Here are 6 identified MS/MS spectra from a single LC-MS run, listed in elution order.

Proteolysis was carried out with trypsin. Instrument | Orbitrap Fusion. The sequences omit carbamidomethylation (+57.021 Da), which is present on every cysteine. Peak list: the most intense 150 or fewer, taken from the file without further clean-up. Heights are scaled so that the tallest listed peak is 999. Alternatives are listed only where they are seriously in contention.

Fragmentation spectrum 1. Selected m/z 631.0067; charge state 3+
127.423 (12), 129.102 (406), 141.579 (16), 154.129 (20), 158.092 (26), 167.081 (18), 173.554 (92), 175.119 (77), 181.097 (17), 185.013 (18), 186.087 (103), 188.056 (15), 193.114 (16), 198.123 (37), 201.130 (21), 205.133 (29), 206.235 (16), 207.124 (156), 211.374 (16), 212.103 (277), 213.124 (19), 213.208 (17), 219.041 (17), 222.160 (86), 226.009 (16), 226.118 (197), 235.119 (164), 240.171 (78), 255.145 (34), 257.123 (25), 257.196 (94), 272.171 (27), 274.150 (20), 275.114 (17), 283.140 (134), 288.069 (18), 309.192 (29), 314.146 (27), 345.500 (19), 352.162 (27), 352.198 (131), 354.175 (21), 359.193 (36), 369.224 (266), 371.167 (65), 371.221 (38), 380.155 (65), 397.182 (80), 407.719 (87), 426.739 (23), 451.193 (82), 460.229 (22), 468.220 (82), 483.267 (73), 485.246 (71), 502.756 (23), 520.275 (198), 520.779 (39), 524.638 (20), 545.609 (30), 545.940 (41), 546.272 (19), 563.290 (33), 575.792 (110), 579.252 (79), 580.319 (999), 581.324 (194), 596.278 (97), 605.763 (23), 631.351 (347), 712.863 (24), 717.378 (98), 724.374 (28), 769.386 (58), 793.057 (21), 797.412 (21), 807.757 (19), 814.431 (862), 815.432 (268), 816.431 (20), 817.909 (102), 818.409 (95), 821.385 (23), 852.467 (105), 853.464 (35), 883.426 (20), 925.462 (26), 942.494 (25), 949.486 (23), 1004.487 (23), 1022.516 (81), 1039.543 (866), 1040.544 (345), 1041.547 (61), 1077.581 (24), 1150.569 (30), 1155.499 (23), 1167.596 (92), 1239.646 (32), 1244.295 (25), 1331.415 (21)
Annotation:
* 175.119 = y1
* 272.171 = y2
* 369.224 = y3
* 483.267 = y4
* 580.319 = y5
* 717.378 = y6
* 359.193 = y6++
* 814.431 = y7
* 407.719 = y7++
* 942.494 = y8
* 1039.543 = y9
* 520.275 = y9++
* 1167.596 = y10
* 769.386 = y14++
* 817.909 = y15++
* 545.609 = y15+++
* 257.196 = b2
* 129.102 = b2++
* 852.467 = b8
* 426.739 = b8++
* 1077.581 = b10
* 158.092 = y1-NH3
* 255.145 = y2-NH3
* 352.198 = y3-NH3
* 563.290 = y5-NH3
* 797.412 = y7-NH3
* 925.462 = y8-NH3
* 1022.516 = y9-NH3
* 1150.569 = y10-NH3
* 575.792 = y10-NH3++
* 240.171 = b2-NH3
* 186.087 = int NA
* 198.123 = int QP-CO
* 207.124 = int PH-CO
* 212.103 = int PN
* 226.118 = int QP
* 235.119 = int PH
* 257.123 = int ANA
* 283.140 = int PNA
* 314.146 = int NAQ
* 354.175 = int QPQ
* 371.167 = int NANA
* 397.182 = int PNAN
* 460.229 = int PQPH
* 468.220 = int PNANA
* 596.278 = int PNANAQ
* 520.779 = y9++ isotope
* 545.940 = y15+++ isotope
* 546.272 = y15+++ 2nd isotope
* 581.324 = y5 isotope
* 815.432 = y7 isotope
* 816.431 = y7 2nd isotope
* 818.409 = y15++ isotope
* 853.464 = b8 isotope
* 1040.544 = y9 isotope
* 1041.547 = y9 2nd isotope
Suggested sequence: KKPNANAQPQPHPNPPR (99%)
Mass error: +0.5 ppm; Cleavages seen: 12 of 16; Observed mass: 1889.998 Da

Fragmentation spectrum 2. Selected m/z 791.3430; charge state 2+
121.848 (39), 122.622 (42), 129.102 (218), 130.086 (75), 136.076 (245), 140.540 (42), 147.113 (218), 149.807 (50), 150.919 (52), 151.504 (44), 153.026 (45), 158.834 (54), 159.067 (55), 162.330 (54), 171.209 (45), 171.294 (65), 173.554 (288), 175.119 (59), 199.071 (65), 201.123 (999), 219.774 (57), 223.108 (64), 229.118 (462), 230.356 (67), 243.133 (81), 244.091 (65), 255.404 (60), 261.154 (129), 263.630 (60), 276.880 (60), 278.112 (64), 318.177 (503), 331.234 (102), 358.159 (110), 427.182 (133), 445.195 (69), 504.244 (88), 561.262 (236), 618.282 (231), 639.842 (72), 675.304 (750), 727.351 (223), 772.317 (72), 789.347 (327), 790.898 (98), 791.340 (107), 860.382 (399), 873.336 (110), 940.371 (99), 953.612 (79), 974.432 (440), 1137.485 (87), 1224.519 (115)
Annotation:
* 147.113 = y1
* 261.154 = y3
* 318.177 = y4
* 504.244 = y6
* 561.262 = y7
* 618.282 = y8
* 675.304 = y9
* 789.347 = y10
* 860.382 = y11
* 974.432 = y12
* 1137.485 = y13
* 1224.519 = y14
* 229.118 = b2
* 358.159 = b3
* 445.195 = b4
* 129.102 = y1-H2O
* 130.086 = y1-NH3
* 772.317 = y10-NH3
* 427.182 = b4-H2O
* 201.123 = a2
* 791.340 = parent++
* 243.133 = int LE
* 244.091 = int GGE
* 278.112 = int YN
* 136.076 = imm Y
Suggested sequence: DLESYNANGGGGEGGGK (99%)
Mass error: +0.7 ppm; Cleavages seen: 13 of 16; Observed mass: 1580.671 Da

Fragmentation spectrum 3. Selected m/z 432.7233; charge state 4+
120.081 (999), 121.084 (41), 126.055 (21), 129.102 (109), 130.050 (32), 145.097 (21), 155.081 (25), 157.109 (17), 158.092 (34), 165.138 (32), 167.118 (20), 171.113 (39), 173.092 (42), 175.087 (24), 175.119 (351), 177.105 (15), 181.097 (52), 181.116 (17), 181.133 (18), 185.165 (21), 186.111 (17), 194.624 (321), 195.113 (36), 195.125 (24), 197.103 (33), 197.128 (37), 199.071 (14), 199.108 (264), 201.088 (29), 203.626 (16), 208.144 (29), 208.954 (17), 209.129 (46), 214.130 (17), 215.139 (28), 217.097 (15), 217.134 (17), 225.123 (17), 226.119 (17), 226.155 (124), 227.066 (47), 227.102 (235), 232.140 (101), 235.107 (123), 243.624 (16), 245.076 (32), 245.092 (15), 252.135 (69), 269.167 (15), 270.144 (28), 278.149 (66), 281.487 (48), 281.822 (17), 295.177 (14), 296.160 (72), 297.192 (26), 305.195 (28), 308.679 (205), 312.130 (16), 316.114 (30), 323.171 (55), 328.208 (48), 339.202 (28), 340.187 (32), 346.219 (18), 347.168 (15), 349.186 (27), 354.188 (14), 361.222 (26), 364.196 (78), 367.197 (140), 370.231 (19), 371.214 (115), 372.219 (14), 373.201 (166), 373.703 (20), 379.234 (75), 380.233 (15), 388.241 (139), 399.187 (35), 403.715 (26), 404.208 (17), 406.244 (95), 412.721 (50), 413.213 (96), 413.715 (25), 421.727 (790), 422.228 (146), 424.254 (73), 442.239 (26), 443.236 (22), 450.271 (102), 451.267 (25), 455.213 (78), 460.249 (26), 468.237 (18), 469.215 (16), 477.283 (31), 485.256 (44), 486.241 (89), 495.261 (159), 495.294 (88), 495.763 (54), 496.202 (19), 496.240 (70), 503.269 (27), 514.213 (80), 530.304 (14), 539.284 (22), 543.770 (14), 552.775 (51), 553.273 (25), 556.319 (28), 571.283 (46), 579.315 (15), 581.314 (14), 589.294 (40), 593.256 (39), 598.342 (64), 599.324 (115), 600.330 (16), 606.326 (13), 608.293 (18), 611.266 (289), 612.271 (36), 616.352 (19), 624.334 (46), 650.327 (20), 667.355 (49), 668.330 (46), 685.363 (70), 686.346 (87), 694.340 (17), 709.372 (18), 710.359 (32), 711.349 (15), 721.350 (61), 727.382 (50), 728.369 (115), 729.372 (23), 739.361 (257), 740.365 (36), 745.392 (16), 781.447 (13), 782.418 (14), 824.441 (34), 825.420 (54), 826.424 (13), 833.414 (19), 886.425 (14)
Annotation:
* 175.119 = y1
* 388.241 = y3
* 194.624 = y3++
* 503.269 = y4
* 252.135 = y4++
* 616.352 = y5
* 308.679 = y5++
* 745.392 = y6
* 373.201 = y6++
* 421.727 = y7++
* 281.487 = y7+++
* 495.261 = y8++
* 552.775 = y9++
* 226.155 = b2
* 424.254 = b4
* 495.294 = b5
* 624.334 = b6
* 739.361 = b7
* 886.425 = b8
* 157.109 = y1-H2O
* 158.092 = y1-NH3
* 370.231 = y3-H2O
* 371.214 = y3-NH3
* 186.111 = y3-NH3++
* 485.256 = y4-H2O
* 486.241 = y4-NH3
* 243.624 = y4-NH3++
* 598.342 = y5-H2O
* 599.324 = y5-NH3
* 727.382 = y6-H2O
* 728.369 = y6-NH3
* 364.196 = y6-H2O++
* 824.441 = y7-H2O
* 825.420 = y7-NH3
* 412.721 = y7-H2O++
* 413.213 = y7-NH3++
* 543.770 = y9-H2O++
* 608.293 = y10-H2O++
* 208.144 = b2-H2O
* 209.129 = b2-NH3
* 305.195 = b3-H2O
* 406.244 = b4-H2O
* 203.626 = b4-H2O++
* 477.283 = b5-H2O
* 606.326 = b6-H2O
* 721.350 = b7-H2O
* 145.097 = int TA-CO
* 155.081 = int TA-H2O
* 167.118 = int PP-CO
* 171.113 = int PT-CO
* 173.092 = int TA
* 181.097 = int PT-H2O
* 195.113 = int PP
* 199.108 = int PT
* 201.088 = int AE
* 214.130 = int GR
* 227.066 = int ED-H2O
* 227.102 = int PE
* 245.076 = int ED
* 270.144 = int PTA
* 278.149 = int PPT-H2O
* 296.160 = int PPT
* 316.114 = int AED
* 340.187 = int PEL
* 367.197 = int PPTA
* 399.187 = int PTAE
* 442.239 = int LDGR
* 455.213 = int PELD
* 496.240 = int PPTAE
* 514.213 = int PTAED
* 611.266 = int PPTAED
* 120.081 = imm F
* 121.084 = imm F isotope
* 195.125 = y3++ isotope
* 281.822 = y7+++ isotope
* 372.219 = y3-NH3 isotope
* 373.703 = y6++ isotope
* 413.715 = y7-NH3++ isotope
* 422.228 = y7++ isotope
* 495.763 = y8++ isotope
* 553.273 = y9++ isotope
* 600.330 = y5-NH3 isotope
* 612.271 = int PPTAED isotope
* 729.372 = y6-NH3 isotope
* 740.365 = b7 isotope
* 826.424 = y7-NH3 isotope
Suggested sequence: KPPTAEDFPELDGRR (99%)
Mass error: +0.1 ppm; Cleavages seen: 11 of 14; Observed mass: 1726.864 Da

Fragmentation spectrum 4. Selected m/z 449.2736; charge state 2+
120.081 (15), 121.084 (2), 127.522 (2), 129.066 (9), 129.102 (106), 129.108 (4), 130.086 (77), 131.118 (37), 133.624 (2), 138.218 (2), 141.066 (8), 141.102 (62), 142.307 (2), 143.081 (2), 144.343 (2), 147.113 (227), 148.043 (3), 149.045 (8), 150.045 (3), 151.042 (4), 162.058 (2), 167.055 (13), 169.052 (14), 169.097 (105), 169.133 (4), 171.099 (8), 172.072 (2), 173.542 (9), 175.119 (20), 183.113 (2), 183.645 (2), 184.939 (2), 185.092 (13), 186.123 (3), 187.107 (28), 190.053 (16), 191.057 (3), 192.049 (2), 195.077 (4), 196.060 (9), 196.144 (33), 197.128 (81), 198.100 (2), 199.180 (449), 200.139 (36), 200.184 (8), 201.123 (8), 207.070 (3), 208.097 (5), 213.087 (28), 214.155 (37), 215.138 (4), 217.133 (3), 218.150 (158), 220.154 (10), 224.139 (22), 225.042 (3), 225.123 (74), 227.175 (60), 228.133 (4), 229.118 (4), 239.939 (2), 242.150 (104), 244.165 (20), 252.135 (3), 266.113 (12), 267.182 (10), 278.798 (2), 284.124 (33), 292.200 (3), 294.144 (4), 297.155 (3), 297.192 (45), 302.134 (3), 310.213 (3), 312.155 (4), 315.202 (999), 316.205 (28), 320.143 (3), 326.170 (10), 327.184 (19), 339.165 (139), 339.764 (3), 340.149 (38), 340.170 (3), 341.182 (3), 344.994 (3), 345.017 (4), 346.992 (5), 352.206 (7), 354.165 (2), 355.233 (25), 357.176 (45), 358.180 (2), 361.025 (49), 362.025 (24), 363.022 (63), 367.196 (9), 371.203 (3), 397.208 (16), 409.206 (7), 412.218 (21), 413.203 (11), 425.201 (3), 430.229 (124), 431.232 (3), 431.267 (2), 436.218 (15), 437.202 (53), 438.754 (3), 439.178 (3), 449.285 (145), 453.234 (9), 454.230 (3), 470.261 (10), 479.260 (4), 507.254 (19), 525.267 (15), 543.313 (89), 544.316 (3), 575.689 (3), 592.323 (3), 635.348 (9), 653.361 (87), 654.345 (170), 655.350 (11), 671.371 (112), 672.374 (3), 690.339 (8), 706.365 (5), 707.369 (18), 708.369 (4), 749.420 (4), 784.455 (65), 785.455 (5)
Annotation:
* 147.113 = y1
* 218.150 = y2
* 315.202 = y3
* 430.229 = y4
* 543.313 = y5
* 671.371 = y6
* 784.455 = y7
* 227.175 = b2
* 355.233 = b3
* 129.102 = y1-H2O
* 130.086 = y1-NH3
* 200.139 = y2-H2O
* 201.123 = y2-NH3
* 297.192 = y3-H2O
* 412.218 = y4-H2O
* 413.203 = y4-NH3
* 653.361 = y6-H2O
* 654.345 = y6-NH3
* 327.184 = y6-H2O++
* 199.180 = a2
* 141.102 = int PA-CO
* 169.097 = int PA
* 185.092 = int DP-CO
* 213.087 = int DP
* 214.155 = int LQ-CO
* 229.118 = int LD
* 242.150 = int LQ
* 284.124 = int DPA
* 326.170 = int LDP
* 357.176 = int QLD
* 397.208 = int LDPA
* 454.230 = int QLDP
* 470.261 = int LQLD
* 200.184 = a2 isotope
* 316.205 = y3 isotope
* 358.180 = int QLD isotope
* 431.232 = y4 isotope
* 544.316 = y5 isotope
* 655.350 = y6-NH3 isotope
* 672.374 = y6 isotope
* 785.455 = y7 isotope
Suggested sequence: LLQLDPAK (99%)
Mass error: -0.5 ppm; Cleavages seen: 7 of 7; Observed mass: 896.533 Da

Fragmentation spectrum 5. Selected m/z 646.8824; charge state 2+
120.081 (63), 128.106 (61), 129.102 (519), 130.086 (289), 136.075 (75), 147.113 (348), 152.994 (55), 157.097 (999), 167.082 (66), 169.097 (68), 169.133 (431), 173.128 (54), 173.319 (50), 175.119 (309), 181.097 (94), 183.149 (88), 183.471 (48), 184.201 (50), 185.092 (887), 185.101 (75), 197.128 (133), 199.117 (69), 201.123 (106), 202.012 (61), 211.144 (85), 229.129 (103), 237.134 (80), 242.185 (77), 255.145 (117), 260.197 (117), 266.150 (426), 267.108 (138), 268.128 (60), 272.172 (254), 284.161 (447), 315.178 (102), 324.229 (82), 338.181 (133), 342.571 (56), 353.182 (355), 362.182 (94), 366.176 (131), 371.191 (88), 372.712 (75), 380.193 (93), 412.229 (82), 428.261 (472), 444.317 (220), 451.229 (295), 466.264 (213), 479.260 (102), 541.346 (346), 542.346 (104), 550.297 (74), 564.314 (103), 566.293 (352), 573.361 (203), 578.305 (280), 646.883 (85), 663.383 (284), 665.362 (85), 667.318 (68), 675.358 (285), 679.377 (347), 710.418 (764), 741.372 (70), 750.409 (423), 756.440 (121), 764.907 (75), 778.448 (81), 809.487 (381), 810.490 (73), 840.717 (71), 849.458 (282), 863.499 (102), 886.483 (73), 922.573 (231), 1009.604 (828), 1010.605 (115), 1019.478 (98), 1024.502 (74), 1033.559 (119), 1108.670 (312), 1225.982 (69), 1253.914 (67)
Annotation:
* 147.113 = y1
* 260.197 = y2
* 444.317 = y4
* 573.361 = y5
* 710.418 = y6
* 809.487 = y7
* 922.573 = y8
* 1009.604 = y9
* 1108.670 = y10
* 185.092 = b2
* 284.161 = b3
* 371.191 = b4
* 1033.559 = b10
* 129.102 = y1-H2O
* 130.086 = y1-NH3
* 242.185 = y2-H2O
* 167.082 = b2-H2O
* 266.150 = b3-H2O
* 353.182 = b4-H2O
* 466.264 = b5-H2O
* 157.097 = a2
* 646.883 = parent++
* 169.133 = int PV-CO
* 173.128 = int SL-CO
* 197.128 = int PV
* 201.123 = int SL
* 237.134 = int VH
* 267.108 = int HE
* 362.182 = int HEL-H2O
* 366.176 = int VHE
* 380.193 = int HEL
* 451.229 = int HELA
* 479.260 = int LVHE
* 810.490 = y7 isotope
* 1010.605 = y9 isotope
Suggested sequence: SPVSLVHELALK (99%)
Mass error: +0.2 ppm; Cleavages seen: 9 of 11; Observed mass: 1291.750 Da

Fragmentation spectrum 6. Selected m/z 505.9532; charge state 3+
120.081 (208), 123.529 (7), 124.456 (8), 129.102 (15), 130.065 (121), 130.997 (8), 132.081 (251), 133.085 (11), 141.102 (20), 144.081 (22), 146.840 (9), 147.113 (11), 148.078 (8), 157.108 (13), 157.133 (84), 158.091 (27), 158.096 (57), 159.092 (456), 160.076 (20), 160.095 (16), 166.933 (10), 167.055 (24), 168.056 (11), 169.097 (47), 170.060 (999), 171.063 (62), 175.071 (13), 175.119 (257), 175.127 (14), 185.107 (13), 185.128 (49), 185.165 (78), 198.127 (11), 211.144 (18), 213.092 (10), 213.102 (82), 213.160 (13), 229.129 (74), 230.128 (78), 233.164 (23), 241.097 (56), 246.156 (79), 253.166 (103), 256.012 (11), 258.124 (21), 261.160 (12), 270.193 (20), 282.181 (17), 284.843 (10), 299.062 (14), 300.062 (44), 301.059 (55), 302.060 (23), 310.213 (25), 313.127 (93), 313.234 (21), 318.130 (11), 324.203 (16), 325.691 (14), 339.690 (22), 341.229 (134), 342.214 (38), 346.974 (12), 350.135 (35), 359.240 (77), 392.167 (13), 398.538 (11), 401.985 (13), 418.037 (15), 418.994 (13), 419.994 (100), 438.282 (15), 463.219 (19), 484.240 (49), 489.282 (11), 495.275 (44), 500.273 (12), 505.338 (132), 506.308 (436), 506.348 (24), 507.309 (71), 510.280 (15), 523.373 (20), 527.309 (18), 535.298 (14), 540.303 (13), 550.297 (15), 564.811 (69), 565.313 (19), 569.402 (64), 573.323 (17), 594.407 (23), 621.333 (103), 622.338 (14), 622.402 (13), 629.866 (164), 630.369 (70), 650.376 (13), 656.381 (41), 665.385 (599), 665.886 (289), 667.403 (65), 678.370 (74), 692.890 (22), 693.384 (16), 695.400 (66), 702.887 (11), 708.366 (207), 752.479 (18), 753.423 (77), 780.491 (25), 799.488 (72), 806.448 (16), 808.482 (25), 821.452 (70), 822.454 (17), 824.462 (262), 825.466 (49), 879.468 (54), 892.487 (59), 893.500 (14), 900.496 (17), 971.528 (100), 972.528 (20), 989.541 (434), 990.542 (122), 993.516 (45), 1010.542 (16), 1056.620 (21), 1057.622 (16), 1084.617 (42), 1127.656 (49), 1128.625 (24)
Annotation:
* 175.119 = y1
* 246.156 = y2
* 359.240 = y3
* 621.333 = y5
* 708.366 = y6
* 821.452 = y7
* 892.487 = y8
* 989.541 = y9
* 495.275 = y9++
* 573.323 = y10++
* 629.866 = y11++
* 665.385 = y12++
* 258.124 = b2
* 527.309 = b4
* 695.400 = b6
* 808.482 = b7
* 1010.542 = b9
* 157.108 = y1-H2O
* 158.091 = y1-NH3
* 229.129 = y2-NH3
* 341.229 = y3-H2O
* 342.214 = y3-NH3
* 489.282 = y4-NH3
* 971.528 = y9-H2O
* 1128.625 = y10-NH3
* 564.811 = y10-NH3++
* 656.381 = y12-H2O++
* 510.280 = b4-NH3
* 678.370 = b6-NH3
* 339.690 = b6-NH3++
* 993.516 = b9-NH3
* 230.128 = a2
* 667.403 = a6
* 780.491 = a7
* 500.273 = parent-NH3+++
* 141.102 = int PA-CO
* 157.133 = int AL-CO
* 169.097 = int PA
* 185.128 = int AL
* 233.164 = int FL-CO
* 261.160 = int FL
* 270.193 = int LR
* 282.181 = int PAL
* 350.135 = int SDF
* 438.282 = int ALRP
* 463.219 = int LSDF
* 484.240 = int PALSD
* 120.081 = imm F
* 159.092 = imm W
* 160.095 = imm W isotope
* 565.313 = y10-NH3++ isotope
* 622.338 = y5 isotope
* 630.369 = y11++ isotope
* 665.886 = y12++ isotope
* 822.454 = y7 isotope
* 972.528 = y9-H2O isotope
* 990.542 = y9 isotope
Suggested sequence: WALRPALSDFLAR (99%)
Mass error: +1.3 ppm; Cleavages seen: 12 of 12; Observed mass: 1514.838 Da